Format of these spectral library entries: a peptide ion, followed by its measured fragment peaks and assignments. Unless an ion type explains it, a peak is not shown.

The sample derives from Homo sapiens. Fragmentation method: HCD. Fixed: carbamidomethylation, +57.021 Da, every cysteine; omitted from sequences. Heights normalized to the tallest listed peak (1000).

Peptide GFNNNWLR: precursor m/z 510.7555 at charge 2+
120.081|991 (immonium F)
159.092|77 (immonium W)
175.119|472 (y1)
177.102|1000 (a2)
205.097|135 (b2)
229.094|105 (internal-NN)
288.203|305 (y2)
457.255|74 (y3-NH3)
474.284|307 (y3)
571.298|86 (y4-NH3)
588.327|289 (y4)
702.369|440 (y5)
799.386|358 (y6-NH3)
816.411|994 (y6)
ID confidence: very high, 99%

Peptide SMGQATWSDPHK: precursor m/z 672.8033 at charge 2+
101.071|63 (immonium Q)
104.053|42 (immonium M)
110.071|82 (immonium H)
129.102|46 (y1-H2O)
147.113|71 (y1)
159.092|48 (immonium W)
186.087|245 (internal-GQ)
191.085|604 (a2)
207.124|49 (internal-PH-CO)
219.080|350 (b2)
235.119|409 (internal-PH)
257.124|78 (internal-GQA)
266.161|76 (y2-H2O)
276.101|72 (b3)
284.171|157 (y2)
317.128|48 (internal-MGQ)
363.214|157 (y3-H2O)
381.224|1000 (y3)
404.159|84 (b4)
475.197|56 (b5)
496.252|65 (y4)
526.249|44 (y9-H2O²⁺)
526.746|44 (y9-NH3²⁺)
563.767|51 (y10²⁺)
583.283|183 (y5)
769.362|272 (y6)
870.410|404 (y7)
923.436|72 (y8-H2O)
941.447|398 (y8)
1109.507|54 (y10-NH3)
1126.527|256 (y10)
ID confidence: very high, 99%

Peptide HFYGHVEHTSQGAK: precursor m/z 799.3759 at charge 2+
130.086|122 (y1-NH3)
147.113|91 (y1)
218.150|95 (y2)
257.140|1000 (a2)
275.172|201 (y3)
285.135|861 (b2)
386.202|70 (y4-NH3)
403.228|98 (y4)
430.187|327 (b3-H2O)
477.227|73 (a4)
490.262|264 (y5)
505.220|124 (b4)
591.312|172 (y6)
614.285|119 (a5)
642.280|176 (b5)
728.370|216 (y7)
730.849|74 (y13²⁺)
741.347|168 (b6)
857.414|287 (y8)
870.389|144 (b7)
956.480|210 (y9)
1093.545|90 (y10)
1150.562|218 (y11)
1313.624|384 (y12)
1460.693|158 (y13)
ID confidence: very high, 99%

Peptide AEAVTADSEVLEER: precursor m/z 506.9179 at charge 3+
143.118|129 (internal-AV-CO)
171.113|119 (internal-AV)
173.093|304 (a2)
175.120|203 (y1)
199.072|69 (internal-SE-H2O)
201.088|305 (b2)
217.082|85 (internal-SE)
272.125|278 (b3)
288.119|103 (internal-TAD)
304.162|396 (y2)
343.199|83 (a4)
371.193|96 (b4)
415.195|71 (y3-H2O)
433.205|523 (y3)
546.290|1000 (y4)
645.358|563 (y5)
658.309|67 (b7)
774.403|112 (y6)
861.438|163 (y7)
874.385|74 (b9)
976.456|144 (y8)
ID confidence: high, 90%

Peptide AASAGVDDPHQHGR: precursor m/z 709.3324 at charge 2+
110.071|58 (immonium H)
143.082|82 (b2)
175.120|66 (y1)
212.103|138 (b3-H2O)
216.099|27 (internal-SAG)
230.114|102 (b3)
232.140|130 (y2)
283.141|83 (b4-H2O)
315.166|28 (internal-SAGV)
340.162|31 (b5-H2O)
358.172|59 (b5)
369.200|289 (y3)
387.154|27 (internal-GVDD)
439.229|32 (b6-H2O)
457.238|26 (b6)
497.261|128 (y4)
530.751|32 (y9²⁺)
559.254|98 (y10²⁺)
594.778|133 (y11²⁺)
634.315|34 (y5)
638.296|212 (y12²⁺)
687.300|59 (b8)
700.328|89 (prec-H2O²⁺)
714.346|56 (y6-NH3)
731.369|1000 (y6)
846.398|150 (y7)
921.407|26 (b10)
961.423|238 (y8)
1049.460|62 (b11)
1060.488|32 (y9)
1117.514|233 (y10)
1188.545|74 (y11)
ID confidence: very high, 99%